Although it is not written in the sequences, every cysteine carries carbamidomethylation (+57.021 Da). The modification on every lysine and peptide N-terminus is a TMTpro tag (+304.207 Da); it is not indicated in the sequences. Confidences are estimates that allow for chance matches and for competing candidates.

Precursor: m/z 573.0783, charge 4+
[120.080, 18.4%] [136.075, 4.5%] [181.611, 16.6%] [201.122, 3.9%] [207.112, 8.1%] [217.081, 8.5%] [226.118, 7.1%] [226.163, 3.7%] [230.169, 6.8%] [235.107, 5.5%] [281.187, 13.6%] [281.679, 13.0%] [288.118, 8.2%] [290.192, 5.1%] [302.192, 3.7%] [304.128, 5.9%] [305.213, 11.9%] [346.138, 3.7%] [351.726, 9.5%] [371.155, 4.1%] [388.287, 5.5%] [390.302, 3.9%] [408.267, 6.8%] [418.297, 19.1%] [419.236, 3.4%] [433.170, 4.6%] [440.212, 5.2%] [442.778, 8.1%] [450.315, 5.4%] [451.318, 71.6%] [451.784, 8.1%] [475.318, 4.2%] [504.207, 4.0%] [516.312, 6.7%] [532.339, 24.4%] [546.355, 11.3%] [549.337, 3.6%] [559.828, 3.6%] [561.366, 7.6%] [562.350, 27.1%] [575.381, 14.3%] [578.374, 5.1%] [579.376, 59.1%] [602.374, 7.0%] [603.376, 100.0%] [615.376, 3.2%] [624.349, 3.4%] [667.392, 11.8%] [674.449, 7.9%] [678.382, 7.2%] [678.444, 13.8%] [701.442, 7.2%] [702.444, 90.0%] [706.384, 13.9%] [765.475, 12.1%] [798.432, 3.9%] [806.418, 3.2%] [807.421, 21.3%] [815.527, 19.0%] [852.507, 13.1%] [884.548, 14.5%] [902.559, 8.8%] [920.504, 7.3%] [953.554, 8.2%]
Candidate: LGGAVLSFSEATSSVQK [confident]
Formula: C89[13C]14H171N21[15N]4O32; Calculated monoisotopic mass: 2288.2873 Da; Precursor mass error: -1.4 ppm; Intensity explained: 71%; Bond coverage: 13 of 16; Source protein: Multifunctional protein CAD (CAD, P27708); Protein positions: 1987-2003; Precursor neutral mass: 2288.284 Da; Residues whose order the peaks leave open: F8-A11
Labelled peaks: 120.080 (immonium F); 201.122 (internal LS); 207.112 (internal SF-CO); 217.081 (internal SE); 226.163 (y1++); 235.107 (internal SF); 281.679 (y2-NH3++); 288.118 (internal SEA); 290.192 (y2++); 305.213 (intact tag); 390.302 (a1); 418.297 (b1); 451.318 (y1); 475.318 (b2); 532.339 (b3); 561.366 (y2-H2O); 562.350 (y2-NH3); 575.381 (a4); 579.376 (y2); 603.376 (b4); 674.449 (a5); 678.444 (y3); 702.444 (b5); 765.475 (y4); 815.527 (b6); 852.507 (y5); 884.548 (b7-H2O); 902.559 (b7); 953.554 (y6)

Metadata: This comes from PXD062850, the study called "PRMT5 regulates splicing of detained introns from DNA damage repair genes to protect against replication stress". The sample was obtained from Homo sapiens. Digestion was done with trypsin. Acquisition details: instrument Orbitrap Eclipse, fragmentation HCD.